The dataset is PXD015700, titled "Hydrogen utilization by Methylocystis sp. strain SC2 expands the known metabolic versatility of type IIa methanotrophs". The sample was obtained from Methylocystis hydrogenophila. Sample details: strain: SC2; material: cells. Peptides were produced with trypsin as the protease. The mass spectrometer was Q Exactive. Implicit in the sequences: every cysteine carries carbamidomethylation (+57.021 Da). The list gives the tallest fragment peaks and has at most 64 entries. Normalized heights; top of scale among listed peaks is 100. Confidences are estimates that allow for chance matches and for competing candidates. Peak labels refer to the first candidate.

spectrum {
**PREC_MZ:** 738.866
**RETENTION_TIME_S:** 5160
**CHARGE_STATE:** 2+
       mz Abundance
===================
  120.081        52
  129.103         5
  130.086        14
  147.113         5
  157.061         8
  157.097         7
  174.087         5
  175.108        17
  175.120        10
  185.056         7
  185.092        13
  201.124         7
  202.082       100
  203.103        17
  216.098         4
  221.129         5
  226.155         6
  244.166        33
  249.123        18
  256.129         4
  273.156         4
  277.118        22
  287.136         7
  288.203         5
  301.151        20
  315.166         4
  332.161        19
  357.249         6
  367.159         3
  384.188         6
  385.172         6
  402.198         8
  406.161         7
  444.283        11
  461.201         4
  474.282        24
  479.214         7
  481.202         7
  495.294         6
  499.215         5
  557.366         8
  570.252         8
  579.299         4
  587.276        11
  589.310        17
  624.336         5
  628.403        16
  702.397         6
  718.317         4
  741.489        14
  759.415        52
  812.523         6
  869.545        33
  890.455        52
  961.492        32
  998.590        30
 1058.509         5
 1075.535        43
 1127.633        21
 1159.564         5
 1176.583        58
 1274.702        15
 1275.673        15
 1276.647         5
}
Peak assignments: b2 (202.08), y10 (1176.58), y7 (890.46), y6 (759.42), y9 (1075.54), y8 (961.49), y3 (474.28), b3 (301.15), y4 (589.31), b6 (587.28), y1 (175.12), b4 (402.20), b6-NH3 (570.25), b2-NH3 (185.06), internal-VT (201.12), internal-TNA (287.14), b4-NH3 (385.17), y5 (702.40), b4-H2O (384.19), y2 (288.20), y10-NH3 (1159.56), b5-NH3 (499.22), y9-NH3 (1058.51), a2 (174.09), internal-TN (216.10), internal-NVT (315.17), b7 (718.32), a3 (273.16)
Peptide call: SNVTNAMGIDWLR
Conf.: almost certain
Not ruled out: none close
PTMs: none
Molecular formula: C63H101N19O20S
Theoretical neutral mass: 1475.7191 Da
Intensity explained: 52%
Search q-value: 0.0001
Neutral mass: 1475.717 Da
Residues whose order the peaks leave open: S1-N2
Apparently also in the isolation window: TTFEEGALALSLPK (2+, m/z 738.90): y1 (147.11), b2 (203.10), y2 (244.17), y3 (357.25), y4 (444.28), b4 (479.21), y5 (557.37), y6 (628.40), y7 (741.49), y8 (812.52), y9 (869.55), y10 (998.59), y11 (1127.63), y12 (1274.70)